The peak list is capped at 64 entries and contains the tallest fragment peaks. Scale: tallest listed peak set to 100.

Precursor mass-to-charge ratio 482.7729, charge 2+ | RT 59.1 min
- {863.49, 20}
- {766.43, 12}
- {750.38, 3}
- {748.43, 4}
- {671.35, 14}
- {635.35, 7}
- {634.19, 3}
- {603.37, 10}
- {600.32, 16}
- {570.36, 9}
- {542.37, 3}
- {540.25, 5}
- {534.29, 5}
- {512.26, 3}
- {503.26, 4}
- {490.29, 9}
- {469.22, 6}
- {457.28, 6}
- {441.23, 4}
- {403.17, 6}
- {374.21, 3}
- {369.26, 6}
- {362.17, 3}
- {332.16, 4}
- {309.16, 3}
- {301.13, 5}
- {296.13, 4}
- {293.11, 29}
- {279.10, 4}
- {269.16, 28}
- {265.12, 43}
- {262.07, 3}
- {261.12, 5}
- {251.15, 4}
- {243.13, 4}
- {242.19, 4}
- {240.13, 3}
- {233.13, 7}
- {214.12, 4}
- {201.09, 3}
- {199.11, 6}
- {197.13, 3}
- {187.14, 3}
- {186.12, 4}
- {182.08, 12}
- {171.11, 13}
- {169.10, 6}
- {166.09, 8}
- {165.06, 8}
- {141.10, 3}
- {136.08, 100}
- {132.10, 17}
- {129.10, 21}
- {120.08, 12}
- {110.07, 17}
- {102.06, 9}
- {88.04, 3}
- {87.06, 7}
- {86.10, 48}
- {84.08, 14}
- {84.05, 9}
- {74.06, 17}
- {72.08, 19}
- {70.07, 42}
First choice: TPYLKETL, probability 95%
Formula: C45H73N9O14 | Backbone bonds with an ion: 5 of 7 | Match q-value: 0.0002 | Order not shown by the fragments: K5-T7
Fragment assignments: 70.07 -> Imm-P; 74.06 -> a1; 84.05 -> Imm-E-H2O; 84.08 -> Imm-K-NH3; 86.10 -> Imm-L/I; 102.06 -> Imm-E; 132.10 -> y1; 136.08 -> Imm-Y; 171.11 -> a2; 199.11 -> b2; 233.13 -> int. PY-CO; 242.19 -> int. LK; 261.12 -> int. PY; 362.17 -> b3; 374.21 -> int. PYL; 490.29 -> y4; 534.29 -> int. YLKE; 603.37 -> y5; 748.43 -> y6-H2O; 766.43 -> y6; 863.49 -> y7

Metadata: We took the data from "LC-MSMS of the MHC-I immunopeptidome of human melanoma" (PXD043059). The sample was prepared from Homo sapiens. Conditions of this sample: extract: MHC class I immunoprecipitated peptides. Which protease was used? None; the peptides were measured undigested. MS used: orbitrap.